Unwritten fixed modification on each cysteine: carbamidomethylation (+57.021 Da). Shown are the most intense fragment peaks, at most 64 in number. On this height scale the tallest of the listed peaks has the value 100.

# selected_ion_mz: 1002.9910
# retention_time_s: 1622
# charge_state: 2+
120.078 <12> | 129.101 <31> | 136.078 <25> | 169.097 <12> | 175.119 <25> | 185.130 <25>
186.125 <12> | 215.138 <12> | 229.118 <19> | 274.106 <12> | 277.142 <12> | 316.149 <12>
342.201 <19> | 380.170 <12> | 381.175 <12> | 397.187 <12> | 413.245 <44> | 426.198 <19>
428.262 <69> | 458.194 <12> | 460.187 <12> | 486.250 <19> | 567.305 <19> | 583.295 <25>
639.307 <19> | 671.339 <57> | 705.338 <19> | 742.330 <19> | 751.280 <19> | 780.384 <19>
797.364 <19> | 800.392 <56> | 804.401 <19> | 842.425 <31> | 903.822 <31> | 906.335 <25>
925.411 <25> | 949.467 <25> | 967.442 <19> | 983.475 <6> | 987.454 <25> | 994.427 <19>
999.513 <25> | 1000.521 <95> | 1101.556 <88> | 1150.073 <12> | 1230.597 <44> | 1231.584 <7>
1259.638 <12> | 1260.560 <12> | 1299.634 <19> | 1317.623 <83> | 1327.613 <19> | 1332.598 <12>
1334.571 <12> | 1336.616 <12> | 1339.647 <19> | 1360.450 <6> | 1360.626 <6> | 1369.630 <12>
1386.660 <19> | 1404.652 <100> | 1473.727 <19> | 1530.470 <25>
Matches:
1) ALIDSTSSETSLENEPGVR 0.99
PTMs: none
Calculated mass: 2003.9647 Da
Matched intensity: 50%
Backbone bonds with an ion: 11 of 18
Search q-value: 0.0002
Order not shown by the fragments: A1-L2, I3-D4, S5-T6, S11-L12, N14-E15, P16-V18
Peak identities:
ion	m/z
y1	175.119
b2	185.130
int. ID	229.118
int. IDS	316.149
int. LID	342.201
b4	413.245
y4	428.262
y6	671.339
y7	800.392
y9-NH3	983.475
b10-H2O	987.454
y9	1000.521
y10	1101.556
y11	1230.597
y12-H2O	1299.634
y12	1317.623
y13-H2O	1386.660
y13	1404.652

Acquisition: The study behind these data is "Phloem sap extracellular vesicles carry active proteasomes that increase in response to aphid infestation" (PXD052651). Source species: Cucumis melo var. momordica. The sample: material: phloem sap extracellular vesicles. Proteins were subjected to digestion with trypsin. Data were collected on TripleTOF 5600.